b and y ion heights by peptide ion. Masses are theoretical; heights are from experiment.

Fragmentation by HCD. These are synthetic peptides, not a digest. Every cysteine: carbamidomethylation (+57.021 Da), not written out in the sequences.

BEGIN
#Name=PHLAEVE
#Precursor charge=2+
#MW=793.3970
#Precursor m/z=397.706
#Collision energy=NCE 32
|| m/z || rel_int || ion ||
|| 148.060 || 87 || y(1) ||
|| 210.124 || 1 || b(4)^2 ||
|| 235.119 || 100 || b(2) ||
|| 247.129 || 9 || y(2) ||
|| 274.645 || 2 || b(5)^2 ||
|| 348.203 || 22 || b(3) ||
|| 419.240 || 21 || b(4) ||
|| 548.283 || 45 || b(5) ||
|| 647.351 || 6 || b(6) ||
END

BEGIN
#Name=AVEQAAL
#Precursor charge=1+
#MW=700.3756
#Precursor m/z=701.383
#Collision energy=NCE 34
|| m/z || rel_int || ion ||
|| 132.102 || 21 || y(1) ||
|| 171.113 || 76 || b(2) ||
|| 203.139 || 23 || y(2) ||
|| 300.155 || 43 || b(3) ||
|| 402.235 || 15 || y(4) ||
|| 428.214 || 61 || b(4) ||
|| 499.251 || 100 || b(5) ||
|| 570.288 || 53 || b(6) ||
END

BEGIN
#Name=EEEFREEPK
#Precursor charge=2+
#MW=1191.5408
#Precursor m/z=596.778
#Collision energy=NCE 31
|| m/z || rel_int || ion ||
|| 147.113 || 9 || y(1) ||
|| 244.166 || 100 || y(2) ||
|| 259.092 || 9 || b(2) ||
|| 373.208 || 2 || y(3) ||
|| 388.135 || 3 || b(3) ||
|| 403.214 || 6 || y(6)^2 ||
|| 467.735 || 10 || y(7)^2 ||
|| 475.199 || 1 || b(7)^2 ||
|| 502.251 || 2 || y(4) ||
|| 532.256 || 12 || y(8)^2 ||
|| 658.352 || 4 || y(5) ||
|| 691.305 || 8 || b(5) ||
|| 805.420 || 11 || y(6) ||
|| 820.347 || 11 || b(6) ||
|| 934.463 || 17 || y(7) ||
|| 949.390 || 82 || b(7) ||
|| 1046.443 || 4 || b(8) ||
|| 1063.505 || 3 || y(8) ||
END

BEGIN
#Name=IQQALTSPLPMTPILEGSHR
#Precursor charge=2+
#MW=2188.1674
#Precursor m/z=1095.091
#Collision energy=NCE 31
|| m/z || rel_int || ion ||
|| 175.119 || 11 || y(1) ||
|| 242.150 || 32 || b(2) ||
|| 312.178 || 2 || y(2) ||
|| 370.208 || 32 || b(3) ||
|| 399.210 || 3 || y(3) ||
|| 441.246 || 42 || b(4) ||
|| 456.231 || 23 || y(4) ||
|| 554.330 || 16 || b(5) ||
|| 585.274 || 8 || y(5) ||
|| 619.322 || 9 || y(11)^2 ||
|| 655.377 || 6 || b(6) ||
|| 698.358 || 10 || y(6) ||
|| 724.390 || 10 || y(13)^2 ||
|| 742.409 || 5 || b(7) ||
|| 767.906 || 2 || y(14)^2 ||
|| 908.495 || 33 || y(8) ||
|| 910.490 || 3 || y(17)^2 ||
|| 974.520 || 2 || y(18)^2 ||
|| 1009.543 || 9 || y(9) ||
|| 1140.583 || 2 || y(10) ||
|| 1237.636 || 76 || y(11) ||
|| 1350.720 || 8 || y(12) ||
|| 1447.773 || 100 || y(13) ||
|| 1534.805 || 41 || y(14) ||
|| 1635.852 || 37 || y(15) ||
|| 1748.936 || 9 || y(16) ||
|| 1819.974 || 6 || y(17) ||
END

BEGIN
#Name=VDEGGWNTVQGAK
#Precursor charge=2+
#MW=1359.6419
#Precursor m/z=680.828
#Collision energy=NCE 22
|| m/z || rel_int || ion ||
|| 147.113 || 29 || y(1) ||
|| 215.103 || 76 || b(2) ||
|| 218.150 || 6 || y(2) ||
|| 275.171 || 64 || y(3) ||
|| 344.145 || 43 || b(3) ||
|| 401.167 || 18 || b(4) ||
|| 403.230 || 56 || y(4) ||
|| 452.238 || 3 || y(8)^2 ||
|| 458.188 || 15 || b(5) ||
|| 480.749 || 1 || y(9)^2 ||
|| 502.298 || 24 || y(5) ||
|| 509.259 || 6 || y(10)^2 ||
|| 573.781 || 93 || y(11)^2 ||
|| 603.346 || 42 || y(6) ||
|| 631.294 || 37 || y(12)^2 ||
|| 644.267 || 30 || b(6) ||
|| 717.389 || 100 || y(7) ||
|| 758.310 || 13 || b(7) ||
|| 859.358 || 9 || b(8) ||
|| 903.468 || 48 || y(8) ||
|| 958.427 || 11 || b(9) ||
|| 960.490 || 46 || y(9) ||
|| 1017.511 || 88 || y(10) ||
|| 1086.485 || 13 || b(10) ||
|| 1143.506 || 3 || b(11) ||
|| 1146.554 || 35 || y(11) ||
|| 1214.544 || 11 || b(12) ||
|| 1261.581 || 18 || y(12) ||
END

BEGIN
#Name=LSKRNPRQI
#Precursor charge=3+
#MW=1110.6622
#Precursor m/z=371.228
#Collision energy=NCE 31
|| m/z || rel_int || ion ||
|| 132.102 || 2 || y(1) ||
|| 392.233 || 4 || y(6)^2 ||
|| 426.762 || 2 || b(7)^2 ||
|| 456.280 || 15 || y(7)^2 ||
|| 490.791 || 5 || b(8)^2 ||
|| 499.796 || 100 || y(8)^2 ||
|| 513.314 || 7 || y(4) ||
|| 627.357 || 5 || y(5) ||
END

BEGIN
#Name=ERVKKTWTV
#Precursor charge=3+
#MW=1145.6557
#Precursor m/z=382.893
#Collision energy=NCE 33
|| m/z || rel_int || ion ||
|| 118.086 || 100 || y(1) ||
|| 219.134 || 33 || y(2) ||
|| 286.151 || 32 || b(2) ||
|| 321.208 || 15 || b(5)^2 ||
|| 371.732 || 13 || b(6)^2 ||
|| 381.729 || 7 || y(6)^2 ||
|| 385.219 || 13 || b(3) ||
|| 464.772 || 31 || b(7)^2 ||
|| 513.314 || 53 || b(4) ||
|| 515.296 || 20 || b(8)^2 ||
|| 641.409 || 40 || b(5) ||
|| 742.457 || 22 || b(6) ||
END

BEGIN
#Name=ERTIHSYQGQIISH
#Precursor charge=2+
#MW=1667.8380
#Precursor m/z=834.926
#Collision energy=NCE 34
|| m/z || rel_int || ion ||
|| 156.077 || 100 || y(1) ||
|| 243.109 || 84 || y(2) ||
|| 286.151 || 4 || b(2) ||
|| 356.193 || 19 || y(3) ||
|| 387.199 || 3 || b(3) ||
|| 444.222 || 6 || b(7)^2 ||
|| 469.277 || 5 || y(4) ||
|| 500.283 || 9 || b(4) ||
|| 508.251 || 23 || b(8)^2 ||
|| 536.762 || 22 || b(9)^2 ||
|| 600.791 || 81 || b(10)^2 ||
|| 637.342 || 22 || b(5) ||
|| 654.357 || 4 || y(6) ||
|| 657.333 || 16 || b(11)^2 ||
|| 713.875 || 3 || b(12)^2 ||
|| 724.374 || 8 || b(6) ||
|| 887.437 || 12 || b(7) ||
|| 1015.496 || 9 || b(8) ||
|| 1032.511 || 3 || y(9) ||
|| 1072.517 || 11 || b(9) ||
|| 1169.570 || 2 || y(10) ||
|| 1200.576 || 23 || b(10) ||
|| 1313.660 || 17 || b(11) ||
|| 1426.744 || 19 || b(12) ||
|| 1513.776 || 7 || b(13) ||
END

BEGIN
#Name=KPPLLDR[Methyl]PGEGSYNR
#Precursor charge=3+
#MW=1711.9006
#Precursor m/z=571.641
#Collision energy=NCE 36
|| m/z || rel_int || ion ||
|| 175.119 || 5 || y(1) ||
|| 226.155 || 5 || b(2) ||
|| 525.260 || 15 || y(9)^2 ||
|| 582.773 || 4 || y(10)^2 ||
|| 596.279 || 4 || y(5) ||
|| 639.315 || 19 || y(11)^2 ||
|| 695.857 || 19 || y(12)^2 ||
|| 744.384 || 100 || y(13)^2 ||
|| 792.910 || 26 || y(14)^2 ||
|| 879.396 || 7 || y(8) ||
END

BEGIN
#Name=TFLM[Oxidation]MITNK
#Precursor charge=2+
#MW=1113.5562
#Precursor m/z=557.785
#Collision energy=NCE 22
|| m/z || rel_int || ion ||
|| 147.113 || 6 || y(1) ||
|| 249.123 || 58 || b(2) ||
|| 261.156 || 9 || y(2) ||
|| 362.207 || 39 || b(3) ||
|| 433.727 || 51 || y(7)^2 ||
|| 475.287 || 10 || y(4) ||
|| 507.262 || 15 || y(8)^2 ||
|| 509.243 || 12 || b(4) ||
|| 606.328 || 23 || y(5) ||
|| 640.283 || 10 || b(5) ||
|| 753.363 || 54 || y(6) ||
|| 854.415 || 4 || b(7) ||
|| 866.447 || 100 || y(7) ||
|| 1013.516 || 3 || y(8) ||
END

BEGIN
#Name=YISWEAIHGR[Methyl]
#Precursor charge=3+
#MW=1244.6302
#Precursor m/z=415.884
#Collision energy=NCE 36
|| m/z || rel_int || ion ||
|| 189.135 || 50 || y(1) ||
|| 192.111 || 14 || y(3)^2 ||
|| 246.156 || 36 || y(2) ||
|| 248.653 || 7 || y(4)^2 ||
|| 277.155 || 3 || b(2) ||
|| 284.172 || 3 || y(5)^2 ||
|| 348.693 || 2 || y(6)^2 ||
|| 383.215 || 60 || y(3) ||
|| 441.733 || 2 || y(7)^2 ||
|| 496.299 || 34 || y(4) ||
|| 567.336 || 78 || y(5) ||
|| 696.379 || 100 || y(6) ||
|| 882.458 || 6 || y(7) ||
|| 969.490 || 3 || y(8) ||
END

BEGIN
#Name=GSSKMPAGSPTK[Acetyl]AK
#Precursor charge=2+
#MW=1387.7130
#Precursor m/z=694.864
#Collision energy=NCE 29
|| m/z || rel_int || ion ||
|| 147.113 || 4 || y(1) ||
|| 218.150 || 2 || y(2) ||
|| 360.188 || 11 || b(4) ||
|| 388.255 || 1 || y(3) ||
|| 449.753 || 3 || y(9)^2 ||
|| 491.228 || 36 || b(5) ||
|| 515.273 || 2 || y(10)^2 ||
|| 579.321 || 3 || y(11)^2 ||
|| 586.356 || 7 || y(5) ||
|| 622.837 || 2 || y(12)^2 ||
|| 659.318 || 1 || b(7) ||
|| 673.388 || 2 || y(6) ||
|| 730.409 || 6 || y(7) ||
|| 801.446 || 4 || y(8) ||
|| 803.372 || 2 || b(9) ||
|| 898.499 || 100 || y(9) ||
|| 1029.540 || 19 || y(10) ||
END

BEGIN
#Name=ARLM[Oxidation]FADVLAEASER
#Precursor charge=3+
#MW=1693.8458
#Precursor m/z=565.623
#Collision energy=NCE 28
|| m/z || rel_int || ion ||
|| 175.119 || 6 || y(1) ||
|| 304.162 || 4 || y(2) ||
|| 318.170 || 1 || b(5)^2 ||
|| 331.659 || 5 || y(6)^2 ||
|| 353.689 || 5 || b(6)^2 ||
|| 388.201 || 7 || y(7)^2 ||
|| 391.194 || 18 || y(3) ||
|| 411.202 || 17 || b(7)^2 ||
|| 437.735 || 3 || y(8)^2 ||
|| 460.737 || 26 || b(8)^2 ||
|| 462.231 || 44 || y(4) ||
|| 488.265 || 6 || b(4) ||
|| 517.279 || 13 || b(9)^2 ||
|| 552.797 || 7 || b(10)^2 ||
|| 591.273 || 63 || y(5) ||
|| 617.318 || 2 || b(11)^2 ||
|| 635.333 || 6 || b(5) ||
|| 662.310 || 100 || y(6) ||
|| 706.370 || 6 || b(6) ||
|| 775.394 || 30 || y(7) ||
|| 821.397 || 51 || b(7) ||
|| 874.463 || 2 || y(8) ||
|| 920.466 || 63 || b(8) ||
|| 989.490 || 5 || y(9) ||
|| 1033.550 || 13 || b(9) ||
|| 1104.587 || 3 || b(10) ||
END